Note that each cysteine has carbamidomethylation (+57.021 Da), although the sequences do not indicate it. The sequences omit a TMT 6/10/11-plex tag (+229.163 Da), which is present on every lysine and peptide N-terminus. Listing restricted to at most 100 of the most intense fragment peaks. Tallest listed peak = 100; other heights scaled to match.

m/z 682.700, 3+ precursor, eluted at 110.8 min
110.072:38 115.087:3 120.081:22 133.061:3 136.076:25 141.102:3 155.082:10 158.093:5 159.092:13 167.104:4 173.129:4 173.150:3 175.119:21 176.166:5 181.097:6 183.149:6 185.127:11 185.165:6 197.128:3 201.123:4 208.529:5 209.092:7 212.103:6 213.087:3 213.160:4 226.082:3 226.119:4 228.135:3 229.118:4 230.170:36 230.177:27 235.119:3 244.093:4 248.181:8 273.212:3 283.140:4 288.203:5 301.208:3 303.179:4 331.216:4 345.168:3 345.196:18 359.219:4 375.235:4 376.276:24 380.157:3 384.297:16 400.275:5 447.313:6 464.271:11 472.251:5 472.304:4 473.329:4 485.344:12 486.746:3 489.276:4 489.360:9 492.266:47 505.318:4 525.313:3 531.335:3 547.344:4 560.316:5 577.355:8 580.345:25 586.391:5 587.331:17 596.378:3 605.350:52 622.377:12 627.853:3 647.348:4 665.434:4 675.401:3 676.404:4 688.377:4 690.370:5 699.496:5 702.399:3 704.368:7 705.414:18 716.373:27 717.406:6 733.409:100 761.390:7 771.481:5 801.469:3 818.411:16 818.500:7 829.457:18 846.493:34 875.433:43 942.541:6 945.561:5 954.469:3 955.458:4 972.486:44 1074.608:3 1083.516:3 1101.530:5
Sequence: DFLQLVEPGGGGSANSLR 0.99
Theoretical neutral mass: 2045.0745 Da
Intensity explained: 56%
Bonds covered: 17 of 17
From protein: Semaphorin-3B (SEMA3B, Q13214)
Protein positions: 691-708
Organism: Homo sapiens
Measured neutral mass: 2045.078 Da
Marked peaks: 120.081 imm. F; 155.082 int. PG; 158.093 y1-NH3+; 173.129 int. SL-CO; 175.119 y1+; 185.165 int. LV-CO; 201.123 int. SL; 212.103 int. PGG; 213.160 int. LV; 229.118 int. VE; 230.170 cleaved tag; 288.203 y2+; 345.196 b1+; 375.235 y3+; 464.271 a2+; 472.251 y4-NH3+; 486.746 y11++; 489.276 y4+; 492.266 b2+; 560.316 y5+; 577.355 a3+; 605.350 b3+; 647.348 y6+; 704.368 y7+; 705.414 a4+; 733.409 b4+; 761.390 y8+; 818.411 y9+; 818.500 a5+; 846.493 b5+; 875.433 y10+; 945.561 b6+; 954.469 y11-H2O+; 955.458 y11-NH3+; 972.486 y11+; 1074.608 b7+; 1083.516 y12-H2O+; 1101.530 y12+

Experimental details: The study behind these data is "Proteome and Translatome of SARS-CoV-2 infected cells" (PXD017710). The sample material stems from Homo sapiens. The sample: run type: fraction series; material: cells; fraction: 5. Enzymatic digestion was performed using trypsin. Spectra were recorded on Q Exactive HF using HCD fragmentation.